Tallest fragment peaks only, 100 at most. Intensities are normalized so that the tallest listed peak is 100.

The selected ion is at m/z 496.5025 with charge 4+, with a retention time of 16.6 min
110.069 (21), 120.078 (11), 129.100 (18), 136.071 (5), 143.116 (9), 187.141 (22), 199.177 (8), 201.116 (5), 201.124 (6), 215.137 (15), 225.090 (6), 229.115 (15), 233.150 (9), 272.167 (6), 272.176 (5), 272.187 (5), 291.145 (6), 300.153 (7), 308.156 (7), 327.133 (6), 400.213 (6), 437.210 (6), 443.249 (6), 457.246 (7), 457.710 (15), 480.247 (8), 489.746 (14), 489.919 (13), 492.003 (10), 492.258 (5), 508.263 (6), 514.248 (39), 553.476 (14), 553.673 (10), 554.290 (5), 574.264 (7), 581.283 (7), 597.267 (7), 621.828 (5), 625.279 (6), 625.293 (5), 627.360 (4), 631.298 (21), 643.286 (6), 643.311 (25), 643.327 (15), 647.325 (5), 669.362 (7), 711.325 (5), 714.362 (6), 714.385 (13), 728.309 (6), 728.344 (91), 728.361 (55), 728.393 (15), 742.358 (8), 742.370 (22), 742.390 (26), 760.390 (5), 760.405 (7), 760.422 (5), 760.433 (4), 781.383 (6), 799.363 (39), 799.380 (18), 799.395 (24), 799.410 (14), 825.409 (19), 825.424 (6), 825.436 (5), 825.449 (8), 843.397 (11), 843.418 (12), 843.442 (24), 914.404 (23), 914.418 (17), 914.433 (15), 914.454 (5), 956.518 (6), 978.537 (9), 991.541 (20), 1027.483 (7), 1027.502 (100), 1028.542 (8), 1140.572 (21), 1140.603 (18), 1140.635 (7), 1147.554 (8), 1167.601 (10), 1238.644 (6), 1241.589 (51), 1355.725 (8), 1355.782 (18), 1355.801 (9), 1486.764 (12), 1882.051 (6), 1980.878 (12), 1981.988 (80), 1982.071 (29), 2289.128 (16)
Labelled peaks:
| m/z | ion |
|---|---|
| 437.210 | y3+ +RDF |
| 574.264 | y4+ +H |
| 631.298 | y5+ +G |
| 728.344 | y6+ +P |
| 799.380 | y7+ +A |
| 914.418 | y8+ +D |
| 457.710 | y8++ |
| 1027.502 | y9+ +I |
| 514.248 | y9++ |
| 1140.572 | y10+ +I |
| 1241.589 | y11+ +T |
| 480.247 | b4+ |
| 643.311 | b5+ +Y |
| 742.370 | b6+ +V |
| 843.418 | b7+ +T |
| 956.518 | b8+ +I |
| 711.325 | y6-NH3+ |
| 781.383 | y7-H2O+ |
| 1486.764 | y13-NH3+ |
| 300.153 | b3-NH3+ |
| 625.293 | b5-H2O+ |
| 825.409 | b7-H2O+ |
| 1167.601 | b10-NH3+ |
| 1238.644 | b11-NH3+ |
| 843.442 | b15-NH3++ |
| 714.385 | a6+ |
| 492.003 | prec-H2O++++ |
| 492.258 | prec-NH3++++ |
| 187.141 | internal-TI-CO |
| 201.124 | internal-VT |
| 215.137 | internal-TI |
| 229.115 | internal-ID |
| 327.133 | internal-YY |
| 443.249 | internal-TIID |
| 554.290 | internal-KYYV |
| 110.069 | imm H |
| 120.078 | imm F |
Peptide call: TSKYYVTIIDAPGHRDF [very strong]
Molecular formula: C91H135N23O27 | Calculated monoisotopic mass: 1981.9898 Da | Precursor mass error: -4.5 ppm | Measured neutral mass: 1981.981 Da

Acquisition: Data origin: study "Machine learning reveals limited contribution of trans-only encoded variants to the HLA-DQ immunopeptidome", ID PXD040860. The sample material stems from Homo sapiens. Experimental condition: run type: fraction series; strain: IHW09060; material: HLA-homozygous B lymphoblastoid cells; medium: RPMI with 15% fetal bovine serum and sodium pyruvate; extract: HLA-DQ-bound peptides (SPVL3 antibody affinity eluate); fraction: RP-HPLC fraction 22. Which protease was used? None; the peptides were measured undigested. Mass spectrometer: TripleTOF 5600.